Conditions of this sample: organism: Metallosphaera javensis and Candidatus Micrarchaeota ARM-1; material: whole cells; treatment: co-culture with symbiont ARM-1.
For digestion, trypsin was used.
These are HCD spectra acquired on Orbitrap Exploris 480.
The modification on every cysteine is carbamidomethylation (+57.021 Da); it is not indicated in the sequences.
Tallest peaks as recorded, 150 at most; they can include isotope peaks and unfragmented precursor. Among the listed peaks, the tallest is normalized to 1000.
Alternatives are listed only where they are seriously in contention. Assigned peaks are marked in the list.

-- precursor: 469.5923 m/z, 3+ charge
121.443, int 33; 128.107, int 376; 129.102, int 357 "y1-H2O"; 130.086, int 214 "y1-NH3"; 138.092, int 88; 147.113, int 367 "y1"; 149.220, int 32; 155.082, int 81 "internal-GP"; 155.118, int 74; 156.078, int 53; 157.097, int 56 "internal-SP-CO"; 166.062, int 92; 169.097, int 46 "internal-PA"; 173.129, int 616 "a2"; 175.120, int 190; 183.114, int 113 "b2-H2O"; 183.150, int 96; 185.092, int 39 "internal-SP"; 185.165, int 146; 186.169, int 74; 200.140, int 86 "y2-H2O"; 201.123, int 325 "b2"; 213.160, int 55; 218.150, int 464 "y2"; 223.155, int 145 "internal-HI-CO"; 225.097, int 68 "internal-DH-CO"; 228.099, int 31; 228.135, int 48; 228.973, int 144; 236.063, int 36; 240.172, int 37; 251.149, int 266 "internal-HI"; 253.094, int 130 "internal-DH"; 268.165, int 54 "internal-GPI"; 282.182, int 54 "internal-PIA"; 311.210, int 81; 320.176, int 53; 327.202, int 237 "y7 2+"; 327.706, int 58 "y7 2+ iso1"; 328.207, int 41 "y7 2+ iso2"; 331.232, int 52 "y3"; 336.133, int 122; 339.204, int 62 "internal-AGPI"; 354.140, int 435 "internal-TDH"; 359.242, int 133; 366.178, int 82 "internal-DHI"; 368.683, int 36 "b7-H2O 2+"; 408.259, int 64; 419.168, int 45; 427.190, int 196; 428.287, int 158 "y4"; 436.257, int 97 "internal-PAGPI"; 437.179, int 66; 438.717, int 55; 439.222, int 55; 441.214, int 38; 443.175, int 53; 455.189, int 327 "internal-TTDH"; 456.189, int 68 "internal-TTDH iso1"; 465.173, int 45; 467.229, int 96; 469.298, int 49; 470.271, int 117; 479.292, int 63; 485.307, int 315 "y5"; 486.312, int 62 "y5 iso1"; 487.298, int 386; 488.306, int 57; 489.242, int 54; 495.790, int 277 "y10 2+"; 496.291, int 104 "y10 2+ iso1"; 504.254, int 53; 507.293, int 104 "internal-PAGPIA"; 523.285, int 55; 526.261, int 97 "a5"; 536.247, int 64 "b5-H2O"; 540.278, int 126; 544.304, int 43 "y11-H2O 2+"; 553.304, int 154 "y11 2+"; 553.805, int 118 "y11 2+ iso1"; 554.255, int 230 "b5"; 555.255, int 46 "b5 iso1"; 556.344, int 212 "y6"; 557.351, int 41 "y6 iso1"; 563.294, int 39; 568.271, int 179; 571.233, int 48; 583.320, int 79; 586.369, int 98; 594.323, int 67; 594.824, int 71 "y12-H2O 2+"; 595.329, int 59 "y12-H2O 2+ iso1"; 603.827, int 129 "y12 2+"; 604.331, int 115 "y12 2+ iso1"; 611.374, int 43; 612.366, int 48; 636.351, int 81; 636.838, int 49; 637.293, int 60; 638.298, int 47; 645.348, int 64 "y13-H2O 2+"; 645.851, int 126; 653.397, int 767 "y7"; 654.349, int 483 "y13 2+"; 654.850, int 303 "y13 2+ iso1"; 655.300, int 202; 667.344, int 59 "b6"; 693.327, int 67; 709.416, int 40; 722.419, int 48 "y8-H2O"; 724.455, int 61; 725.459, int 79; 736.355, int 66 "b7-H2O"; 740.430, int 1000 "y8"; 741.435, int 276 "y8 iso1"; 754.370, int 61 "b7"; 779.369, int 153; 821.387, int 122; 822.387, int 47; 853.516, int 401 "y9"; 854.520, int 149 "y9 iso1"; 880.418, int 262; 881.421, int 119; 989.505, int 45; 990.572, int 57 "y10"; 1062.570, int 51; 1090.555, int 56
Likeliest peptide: VTTDHISPAGPIAK [0.99]
Calculated mass: 1405.7565 Da
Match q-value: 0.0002
Observed mass: 1405.755 Da
Residues the ladder does not order: none